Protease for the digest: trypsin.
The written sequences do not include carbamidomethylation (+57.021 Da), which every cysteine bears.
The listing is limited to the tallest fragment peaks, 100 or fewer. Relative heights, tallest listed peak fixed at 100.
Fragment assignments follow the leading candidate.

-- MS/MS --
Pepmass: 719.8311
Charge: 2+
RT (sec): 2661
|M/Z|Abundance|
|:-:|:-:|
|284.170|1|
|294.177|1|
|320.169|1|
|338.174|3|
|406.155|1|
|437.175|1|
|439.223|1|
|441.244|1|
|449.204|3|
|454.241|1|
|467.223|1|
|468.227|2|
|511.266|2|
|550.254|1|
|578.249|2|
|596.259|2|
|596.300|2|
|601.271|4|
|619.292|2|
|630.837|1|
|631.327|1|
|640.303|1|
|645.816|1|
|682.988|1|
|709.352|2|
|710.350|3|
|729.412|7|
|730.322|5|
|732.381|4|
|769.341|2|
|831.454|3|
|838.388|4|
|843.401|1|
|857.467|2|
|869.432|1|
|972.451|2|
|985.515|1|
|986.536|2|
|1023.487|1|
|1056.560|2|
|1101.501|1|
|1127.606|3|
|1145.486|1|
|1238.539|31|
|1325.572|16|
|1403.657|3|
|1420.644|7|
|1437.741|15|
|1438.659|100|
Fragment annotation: 294.18 is y2, 441.24 is y3, 601.27 is y4, 730.32 is y5, 843.40 is y6, 972.45 is y7, 1101.50 is y8, 1238.54 is y9, 1325.57 is y10, 338.17 is b3, 467.22 is b4, 596.26 is b5, 709.35 is b6, 838.39 is b7, 1145.49 is b9, 320.17 is b3-H2O, 449.20 is b4-H2O, 578.25 is b5-H2O, 439.22 is a4, 1438.66 is precursor
Sequence: LSHEELECFFK [very strong]
PTMs: only the fixed ones
Precursor error: -8.5 ppm
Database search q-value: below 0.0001
Order taken from the database: F10-K11